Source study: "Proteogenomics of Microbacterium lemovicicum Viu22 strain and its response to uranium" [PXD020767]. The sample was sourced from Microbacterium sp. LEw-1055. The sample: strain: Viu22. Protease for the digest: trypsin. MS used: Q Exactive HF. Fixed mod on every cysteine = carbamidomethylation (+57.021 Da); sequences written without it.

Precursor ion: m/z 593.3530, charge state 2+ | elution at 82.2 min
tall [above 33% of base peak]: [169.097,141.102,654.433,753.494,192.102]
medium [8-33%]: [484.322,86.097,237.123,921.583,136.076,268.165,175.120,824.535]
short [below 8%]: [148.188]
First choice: YTPAVGLPVLR (0.99)
Monoisotopic mass: 1184.6917 Da; Error: -0.2 ppm; Explained intensity: 89%; Backbone bonds with an ion: 6 of 10; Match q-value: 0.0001; Residues the ladder does not order: Y1-T2, G6-L7, P8-L10
Matched peaks:
ion	m/z
immonium L/I	86.097
immonium Y	136.076
int(PA-CO)	141.102
int(PA)	169.097
y1	175.120
a2	237.123
int(PAV)	268.165
y4	484.322
y6	654.433
y7	753.494
y8	824.535
y9	921.583